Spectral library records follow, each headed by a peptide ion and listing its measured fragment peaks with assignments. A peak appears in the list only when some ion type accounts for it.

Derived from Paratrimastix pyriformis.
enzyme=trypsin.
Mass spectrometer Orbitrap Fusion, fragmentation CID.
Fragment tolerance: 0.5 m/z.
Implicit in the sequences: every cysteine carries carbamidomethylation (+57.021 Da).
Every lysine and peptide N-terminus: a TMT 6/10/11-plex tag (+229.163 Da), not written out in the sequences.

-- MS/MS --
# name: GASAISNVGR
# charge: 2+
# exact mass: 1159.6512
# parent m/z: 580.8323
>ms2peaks
1. 175.07=7 [y1]
2. 259.28=5 [a1]
3. 287.28=11 [b1]
4. 330.25=9 [a2]
5. 358.25=16 [b2]
6. 402.27=7 [y8++]
7. 417.21=4 [a3]
8. 445.26=16 [y4 or b3]
9. 488.27=8 [a4]
10. 498.29=5 [b4-H2O]
11. 515.20=8 [y5-NH3]
12. 516.45=38 [b4]
13. 532.34=19 [y5]
14. 571.95=100 [parent-H2O++]
15. 601.37=5 [a5]
16. 629.37=41 [b5]
17. 645.46=13 [y6]
18. 698.33=8 [b6-H2O or y7-H2O]
19. 716.42=38 [y7]
20. 803.46=25 [y8]
21. 830.50=38 [b7]
22. 929.64=23 [b8]
23. 986.54=32 [b9]
Conf.: 0.99

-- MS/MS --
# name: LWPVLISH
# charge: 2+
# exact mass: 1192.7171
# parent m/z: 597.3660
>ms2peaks
1. 225.17=22 [y2-H2O]
2. 243.22=35 [y2]
3. 338.15=2 [y3-H2O]
4. 343.37=7 [b1]
5. 356.17=12 [y3]
6. 469.30=8 [y4]
7. 529.28=20 [b2]
8. 588.42=40 [parent-H2O++]
9. 665.31=8 [y6]
10. 725.43=28 [b4]
11. 726.60=3 [b4 iso1]
12. 838.62=73 [b5]
13. 851.46=7 [y7]
14. 923.63=2 [a6]
15. 951.74=100 [b6]
16. 1020.62=12 [b7-H2O]
17. 1038.72=70 [b7]
18. 1039.62=6 [b7 iso1]
Conf.: 0.99